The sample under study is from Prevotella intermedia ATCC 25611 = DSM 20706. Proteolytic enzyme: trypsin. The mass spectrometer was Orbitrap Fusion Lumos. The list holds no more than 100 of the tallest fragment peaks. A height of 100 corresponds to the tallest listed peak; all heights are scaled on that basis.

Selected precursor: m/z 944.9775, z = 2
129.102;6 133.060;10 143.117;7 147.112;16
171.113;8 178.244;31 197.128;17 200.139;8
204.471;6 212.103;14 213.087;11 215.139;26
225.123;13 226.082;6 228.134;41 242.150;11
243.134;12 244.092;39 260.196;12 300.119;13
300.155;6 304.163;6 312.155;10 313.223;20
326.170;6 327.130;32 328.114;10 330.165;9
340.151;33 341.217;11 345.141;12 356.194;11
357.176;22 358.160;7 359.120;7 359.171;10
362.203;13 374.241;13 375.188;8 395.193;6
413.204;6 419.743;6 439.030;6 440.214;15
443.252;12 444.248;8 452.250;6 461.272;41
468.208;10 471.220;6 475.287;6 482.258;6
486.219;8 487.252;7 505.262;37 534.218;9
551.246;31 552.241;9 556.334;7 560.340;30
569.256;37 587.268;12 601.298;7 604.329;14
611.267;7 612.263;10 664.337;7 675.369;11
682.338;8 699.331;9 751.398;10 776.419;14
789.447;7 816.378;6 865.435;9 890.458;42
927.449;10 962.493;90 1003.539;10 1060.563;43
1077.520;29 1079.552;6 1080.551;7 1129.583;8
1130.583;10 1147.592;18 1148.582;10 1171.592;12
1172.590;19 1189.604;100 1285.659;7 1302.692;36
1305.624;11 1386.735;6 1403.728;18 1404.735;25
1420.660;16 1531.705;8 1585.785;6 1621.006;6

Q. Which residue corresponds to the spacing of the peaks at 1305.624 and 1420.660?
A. They sit 115.036 apart, and that matches aspartate (D) (residue mass 115.027).

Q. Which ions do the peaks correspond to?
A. 129.102 y1-H2O | 143.117 a2 | 147.112 y1 | 171.113 b2 | 200.139 a3 | 228.134 b3 | 313.223 a4 | 326.170 int. IDP | 327.130 int. DPN | 341.217 b4 | 356.194 int. GGLQ | 357.176 int. LQD | 359.120 int. QDD | 359.171 int. PNF | 362.203 y3 | 440.214 int. IDPN | 452.250 b5-NH3 | 487.252 y4-H2O | 505.262 y4 | 601.298 int. PNFVE[+14.0157] | 604.329 y5 | 699.331 b7 | 751.398 y6 | 865.435 y7 | 927.449 b9 | 962.493 y8 | 1077.520 y9 | 1172.590 y10-H2O | 1305.624 y11 | 1420.660 y12 | 1531.705 y13-NH3

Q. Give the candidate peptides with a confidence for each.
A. IGGLQDDIDPNFVE[+14.0157]NTK (confidence 0.90)

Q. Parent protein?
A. NADH dehydrogenase (Ubiquinone) chain D (CTI18_11010, A0A0T7APS9), residues 315 to 331; it is shared, with other genes numbering 11.